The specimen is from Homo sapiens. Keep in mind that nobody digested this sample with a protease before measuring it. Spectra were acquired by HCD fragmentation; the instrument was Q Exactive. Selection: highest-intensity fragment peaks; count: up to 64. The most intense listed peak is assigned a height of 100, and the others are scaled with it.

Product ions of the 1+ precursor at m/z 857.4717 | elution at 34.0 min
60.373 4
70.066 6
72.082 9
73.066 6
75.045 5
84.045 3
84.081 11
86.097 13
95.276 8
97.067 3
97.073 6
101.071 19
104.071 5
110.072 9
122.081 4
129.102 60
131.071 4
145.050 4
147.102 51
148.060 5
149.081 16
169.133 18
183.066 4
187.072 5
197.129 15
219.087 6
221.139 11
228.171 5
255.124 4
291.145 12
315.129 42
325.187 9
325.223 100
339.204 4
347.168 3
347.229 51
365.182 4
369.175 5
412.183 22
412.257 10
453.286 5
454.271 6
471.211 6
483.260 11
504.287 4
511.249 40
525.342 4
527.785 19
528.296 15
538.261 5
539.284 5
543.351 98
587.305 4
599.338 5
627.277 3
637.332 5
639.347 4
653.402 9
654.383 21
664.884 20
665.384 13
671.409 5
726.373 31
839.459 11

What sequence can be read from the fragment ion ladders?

The precursor appears at m/z 857.4717 with charge 1+; its neutral mass is 856.464 Da.

The y ions, taken from the C-terminus, build up from water plus a proton (19.018):
y(n) 347.229: +328.211 = a gap, not read here
y(n) 543.351: +196.122 = a gap, perhaps P + V
y(n) 671.409: +128.058 = Q
Delta mass, final y ion to intact peptide (MH+): 186.06 = a gap, perhaps W, or A + D, or E + G

b series read N-terminus first; origin at a proton (1.007):
b(n) 187.072: +186.065 = a gap, perhaps W, or A + D, or E + G
b(n) 315.129: +128.057 = Q
b(n) 412.183: +97.054 = P
b(n) 511.249: +99.066 = V
b(n) 639.347: +128.098 = K
b(n) 726.373: +87.026 = S
Delta (MH+ - H2O - last b): 113.09 = L/I

Reading, N- to C-terminus: [gap 186.065]QPVKSL (unresolved stretches are given as masses). Any L could be I.

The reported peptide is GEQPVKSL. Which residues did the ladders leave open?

The gap of 186.065 is GE, calculated 186.064.
Peptide mass: 856.465 Da (calculated).

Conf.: confident, 99%
Peak assignments: 70.066 = immonium P, 72.082 = immonium V, 84.045 = immonium E-H2O, 84.081 = immonium K-NH3, 86.097 = immonium L/I, 101.071 = immonium Q, 169.133 = internal-PV-CO, 187.072 = b(2), 197.129 = internal-PV, 228.171 = internal-VK, 315.129 = b(3), 325.187 = internal-QPV, 325.223 = internal-PVK, 347.229 = y(3), 412.183 = b(4), 412.257 = internal-PVKS, 483.260 = a(5), 511.249 = b(5), 525.342 = y(5)-H2O, 543.351 = y(5), 639.347 = b(6), 653.402 = y(6)-H2O, 654.383 = y(6)-NH3, 671.409 = y(6), 726.373 = b(7), 839.459 = parent-H2O